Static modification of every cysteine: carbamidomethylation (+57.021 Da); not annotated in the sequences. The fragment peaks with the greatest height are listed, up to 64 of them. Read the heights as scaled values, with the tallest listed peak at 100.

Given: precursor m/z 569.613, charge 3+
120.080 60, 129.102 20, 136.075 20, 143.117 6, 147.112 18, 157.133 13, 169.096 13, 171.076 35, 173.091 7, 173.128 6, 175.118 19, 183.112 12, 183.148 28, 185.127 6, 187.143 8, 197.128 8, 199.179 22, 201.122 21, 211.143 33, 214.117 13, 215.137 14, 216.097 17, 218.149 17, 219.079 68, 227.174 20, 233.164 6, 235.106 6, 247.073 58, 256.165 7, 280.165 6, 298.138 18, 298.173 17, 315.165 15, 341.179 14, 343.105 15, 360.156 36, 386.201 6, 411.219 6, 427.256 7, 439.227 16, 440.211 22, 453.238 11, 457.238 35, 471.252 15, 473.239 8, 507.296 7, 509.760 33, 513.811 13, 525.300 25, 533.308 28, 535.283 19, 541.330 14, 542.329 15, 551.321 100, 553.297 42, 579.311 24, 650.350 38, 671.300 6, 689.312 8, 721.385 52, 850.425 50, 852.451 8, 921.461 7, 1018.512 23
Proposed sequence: DMLLTDPAEAADFVAK 99%
Modified residues: none
Formula: C75H119N17O26S
Calculated mass: 1705.8233 Da
Share of listed intensity explained: 44%
Precursor neutral mass: 1705.817 Da
Order not shown by the fragments: D1-M2, T5-D6, D12-V14
Ion assignments: {"120.080": "imm. F", "129.102": "y(1)-H2O", "147.112": "y(1)", "201.122": "y(2)-NH3", "218.149": "y(2)", "219.079": "a(2)", "247.073": "b(2)", "298.138": "internal PAE", "360.156": "b(3)", "440.211": "internal PAEAA", "473.239": "b(4)", "509.760": "y(10) 2+", "579.311": "y(5)", "650.350": "y(6)", "671.300": "b(6)-H2O", "689.312": "b(6)", "721.385": "y(7)", "850.425": "y(8)", "921.461": "y(9)", "1018.512": "y(10)"}

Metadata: Sample conditions: organism: Synechococcus; treatment: cyanophage infection. The proteins were cleaved with trypsin. The spectra come from Q Exactive, and fragmentation was by HCD.